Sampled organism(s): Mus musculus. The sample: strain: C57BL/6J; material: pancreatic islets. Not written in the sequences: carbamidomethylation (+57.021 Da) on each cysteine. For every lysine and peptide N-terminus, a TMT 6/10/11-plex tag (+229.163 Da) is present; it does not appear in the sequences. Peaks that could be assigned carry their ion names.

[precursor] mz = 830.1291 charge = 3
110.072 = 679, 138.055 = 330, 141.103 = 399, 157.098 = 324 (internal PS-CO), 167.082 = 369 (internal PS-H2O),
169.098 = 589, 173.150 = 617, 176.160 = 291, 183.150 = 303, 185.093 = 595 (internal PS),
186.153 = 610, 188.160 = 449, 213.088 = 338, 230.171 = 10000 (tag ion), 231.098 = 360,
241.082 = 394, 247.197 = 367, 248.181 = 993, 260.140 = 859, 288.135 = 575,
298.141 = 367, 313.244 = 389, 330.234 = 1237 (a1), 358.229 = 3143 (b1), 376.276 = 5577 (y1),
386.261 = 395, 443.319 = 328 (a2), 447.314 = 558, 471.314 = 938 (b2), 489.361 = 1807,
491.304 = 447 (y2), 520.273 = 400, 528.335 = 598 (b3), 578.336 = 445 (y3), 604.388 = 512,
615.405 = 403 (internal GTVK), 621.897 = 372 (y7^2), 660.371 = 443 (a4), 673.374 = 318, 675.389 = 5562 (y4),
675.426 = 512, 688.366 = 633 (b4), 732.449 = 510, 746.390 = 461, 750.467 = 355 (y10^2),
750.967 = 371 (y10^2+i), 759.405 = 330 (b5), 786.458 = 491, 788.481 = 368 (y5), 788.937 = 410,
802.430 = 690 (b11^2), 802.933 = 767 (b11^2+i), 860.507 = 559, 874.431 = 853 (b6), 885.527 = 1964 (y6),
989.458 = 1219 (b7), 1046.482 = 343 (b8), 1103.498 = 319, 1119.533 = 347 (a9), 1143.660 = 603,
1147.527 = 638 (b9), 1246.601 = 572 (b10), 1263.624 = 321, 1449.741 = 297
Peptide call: QLGCADN(+0.98)GTVKPIPSDK, 99%
Modified residues: deamidation on N7
Elemental formula: C99[13C]12H185N24[15N]3O34S
Monoisotopic mass: 2487.3612 Da
Mass error: +1.7 ppm
Intensity explained: 70%
Source protein: Scavenger receptor cysteine-rich type 1 protein M130 (Cd163, Q2VLH6)
Taxon: Mus musculus
Residues the ladder does not order: none